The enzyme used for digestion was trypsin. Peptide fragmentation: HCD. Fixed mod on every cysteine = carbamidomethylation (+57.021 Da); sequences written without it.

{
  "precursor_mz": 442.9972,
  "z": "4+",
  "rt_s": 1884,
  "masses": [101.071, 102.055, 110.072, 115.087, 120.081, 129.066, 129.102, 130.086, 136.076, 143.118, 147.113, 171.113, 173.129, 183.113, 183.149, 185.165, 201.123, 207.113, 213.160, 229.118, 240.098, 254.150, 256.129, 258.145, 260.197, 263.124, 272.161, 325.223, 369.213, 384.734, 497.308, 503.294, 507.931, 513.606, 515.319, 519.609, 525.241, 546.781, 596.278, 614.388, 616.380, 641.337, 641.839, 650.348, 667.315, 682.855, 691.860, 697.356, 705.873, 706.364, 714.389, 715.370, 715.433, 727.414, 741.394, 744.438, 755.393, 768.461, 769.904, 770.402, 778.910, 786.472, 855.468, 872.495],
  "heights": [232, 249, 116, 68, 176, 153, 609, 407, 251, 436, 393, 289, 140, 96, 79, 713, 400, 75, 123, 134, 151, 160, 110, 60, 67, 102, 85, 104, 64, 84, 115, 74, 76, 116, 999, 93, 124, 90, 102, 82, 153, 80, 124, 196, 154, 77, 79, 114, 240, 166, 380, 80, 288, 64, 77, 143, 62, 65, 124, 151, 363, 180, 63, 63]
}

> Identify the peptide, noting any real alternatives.
IVEQERAAQQLRAEK
P(correct): 99%
Other contenders: none close

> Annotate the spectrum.
185.165 is a2 | 129.102 is y1-H2O | 130.086 is y1-NH3 | 147.113 is y1 | 714.389 is y12 2+ | 778.910 is y13 2+ | 102.055 is imm(E) | 705.873 is y12-NH3 2+ | 101.071 is imm(Q) | 616.380 is y5 | 770.402 is y13-NH3 2+ | 744.438 is y6 | 769.904 is y13-H2O 2+ | 213.160 is b2 | 519.609 is y13 3+ | 503.294 is y4 | 727.414 is y6-NH3 | 872.495 is y7 | 855.468 is y7-NH3 | 258.145 is y2-H2O
Apparently also in the isolation window: VATVPGTLK, charge 2, m/z 443.27; its peaks: 171.113 is b2 | 260.197 is y2 | 272.161 is b3 | 515.319 is y5 | 614.388 is y6 | 715.433 is y7 | 786.472 is y8